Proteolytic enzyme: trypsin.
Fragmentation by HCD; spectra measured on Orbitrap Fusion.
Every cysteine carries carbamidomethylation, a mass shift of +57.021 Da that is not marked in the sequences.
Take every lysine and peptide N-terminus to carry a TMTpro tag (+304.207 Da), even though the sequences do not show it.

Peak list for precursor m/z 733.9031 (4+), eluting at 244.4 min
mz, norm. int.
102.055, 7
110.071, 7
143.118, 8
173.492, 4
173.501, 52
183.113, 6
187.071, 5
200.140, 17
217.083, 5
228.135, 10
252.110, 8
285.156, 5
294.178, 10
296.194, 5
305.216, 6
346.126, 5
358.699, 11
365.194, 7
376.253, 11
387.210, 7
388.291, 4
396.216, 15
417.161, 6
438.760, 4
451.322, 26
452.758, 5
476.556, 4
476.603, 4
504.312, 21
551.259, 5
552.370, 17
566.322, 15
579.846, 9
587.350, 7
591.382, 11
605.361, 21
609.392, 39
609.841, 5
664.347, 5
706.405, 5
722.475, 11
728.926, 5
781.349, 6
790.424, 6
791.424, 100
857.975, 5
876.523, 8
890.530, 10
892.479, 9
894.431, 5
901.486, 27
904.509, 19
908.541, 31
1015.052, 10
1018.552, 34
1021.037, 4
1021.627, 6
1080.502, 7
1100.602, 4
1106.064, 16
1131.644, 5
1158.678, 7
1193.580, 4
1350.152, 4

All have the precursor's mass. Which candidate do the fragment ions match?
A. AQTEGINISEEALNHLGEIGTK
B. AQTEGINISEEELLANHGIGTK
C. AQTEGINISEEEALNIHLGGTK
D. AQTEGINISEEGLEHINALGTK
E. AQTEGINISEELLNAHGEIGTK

A = AQTEGINISEEALNHLGEIGTK.

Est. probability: 99%
Interpreted peaks:
mz,ion
102.06,imm(E)
110.07,imm(H)
187.07,internal-EG
200.14,internal-IN-CO
217.08,internal-SE
228.14,internal-IN
252.11,internal-NH
285.16,internal-GIN
296.19,y3-H2O++
305.22,cleaved tag
346.13,internal-SEE
365.19,internal-LNH
376.25,b1
417.16,internal-SEEA
451.32,y1
504.31,b2
552.37,y2
579.85,y8++
587.35,b3-H2O
591.38,y3-H2O
605.36,b3
609.39,y3
722.48,y4
728.93,y11++
791.42,b5
857.98,y13++
890.53,y6-H2O
892.48,y14-H2O++
901.49,y14++
904.51,b6
908.54,y6
1015.05,y16++
1018.55,b7
1021.63,y7
1106.06,b18++
1131.64,b8
1158.68,y8